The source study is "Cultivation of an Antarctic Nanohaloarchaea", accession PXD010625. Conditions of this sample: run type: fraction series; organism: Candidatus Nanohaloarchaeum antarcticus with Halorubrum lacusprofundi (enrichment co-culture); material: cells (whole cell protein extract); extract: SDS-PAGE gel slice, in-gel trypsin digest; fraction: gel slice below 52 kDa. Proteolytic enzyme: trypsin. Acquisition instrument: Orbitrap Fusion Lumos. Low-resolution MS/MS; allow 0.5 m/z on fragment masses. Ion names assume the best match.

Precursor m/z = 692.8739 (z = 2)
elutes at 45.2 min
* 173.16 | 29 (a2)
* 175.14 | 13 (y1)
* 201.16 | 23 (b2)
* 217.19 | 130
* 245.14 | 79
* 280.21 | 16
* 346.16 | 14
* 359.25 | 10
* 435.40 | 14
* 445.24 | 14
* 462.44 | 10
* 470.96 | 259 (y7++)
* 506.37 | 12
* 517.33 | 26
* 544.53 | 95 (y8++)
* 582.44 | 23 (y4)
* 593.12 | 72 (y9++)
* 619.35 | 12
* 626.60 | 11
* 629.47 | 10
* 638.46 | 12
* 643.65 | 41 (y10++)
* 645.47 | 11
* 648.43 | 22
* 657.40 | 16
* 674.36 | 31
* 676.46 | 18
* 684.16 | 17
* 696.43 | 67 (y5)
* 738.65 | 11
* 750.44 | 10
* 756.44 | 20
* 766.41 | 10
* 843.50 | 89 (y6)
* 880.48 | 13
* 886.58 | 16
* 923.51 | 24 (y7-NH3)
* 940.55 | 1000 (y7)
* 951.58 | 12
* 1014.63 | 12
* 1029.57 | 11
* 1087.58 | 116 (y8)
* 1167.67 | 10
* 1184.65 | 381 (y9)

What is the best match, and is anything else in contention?
- VTPFPFNFIFR	almost certain

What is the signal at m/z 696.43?
Assignment for m/z 696.43: y5, i.e. the last 5 residues (NFIFR), charge 1+.

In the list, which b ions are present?
b2.

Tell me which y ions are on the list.
y1, y4, y5, y6, y7, y8, y9 and y10.